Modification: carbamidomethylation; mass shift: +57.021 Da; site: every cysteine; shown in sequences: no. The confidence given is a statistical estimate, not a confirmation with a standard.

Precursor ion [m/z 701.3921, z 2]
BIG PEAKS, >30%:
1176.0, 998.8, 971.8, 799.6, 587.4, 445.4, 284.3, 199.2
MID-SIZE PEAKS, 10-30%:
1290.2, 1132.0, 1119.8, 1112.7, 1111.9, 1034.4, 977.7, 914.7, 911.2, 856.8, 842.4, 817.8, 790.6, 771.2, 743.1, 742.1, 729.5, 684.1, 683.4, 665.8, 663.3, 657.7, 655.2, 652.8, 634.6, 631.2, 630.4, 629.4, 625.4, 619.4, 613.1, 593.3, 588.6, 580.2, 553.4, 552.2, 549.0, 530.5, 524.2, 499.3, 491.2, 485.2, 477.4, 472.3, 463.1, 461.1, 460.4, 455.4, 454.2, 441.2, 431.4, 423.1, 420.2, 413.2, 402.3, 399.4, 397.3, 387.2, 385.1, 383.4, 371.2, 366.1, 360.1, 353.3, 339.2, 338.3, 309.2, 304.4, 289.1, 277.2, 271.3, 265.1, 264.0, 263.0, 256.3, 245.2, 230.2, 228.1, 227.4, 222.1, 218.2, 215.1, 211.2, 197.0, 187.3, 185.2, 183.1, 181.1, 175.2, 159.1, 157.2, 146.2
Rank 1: ILGM(ox)GDVLGLIER - 99%
Modifications: oxidation on M4 | Formula: C61H108N16O19S | Intensity explained: 25% | Bond coverage: 9 of 12 | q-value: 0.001 | Protein: Signal recognition particle protein (ffh, Q9RTC9) | Taxon: Deinococcus radiodurans
Annotated peaks: 971.8 = y9, 199.2 = a2, 587.4 = y5, 1176.0 = y11, 284.3 = b3, 799.6 = y7, 413.2 = b4-H2O, 530.5 = y4, 588.6 = y5+i, 914.7 = y8, 460.4 = a5, 256.3 = a3, 431.4 = b4, 157.2 = y1-H2O, 227.4 = b2, 304.4 = y2, 175.2 = y1

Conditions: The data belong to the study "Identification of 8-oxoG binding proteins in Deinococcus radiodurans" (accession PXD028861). The sample was taken from Deinococcus radiodurans R1 = ATCC 13939 = DSM 20539. Sample conditions: strain: R1 (ATCC 13939); material: whole-cell lysate; genotype: wild type; treatment: 8-oxoG-modified RNA bait; medium: TGY; time: harvested at OD600 0.8; extract: RNA affinity pull-down eluate. The protein sample was treated with trypsin for digestion. The technique used to fragment the peptides was HCD. Fragments were measured at unit resolution, so match them within 0.5 m/z.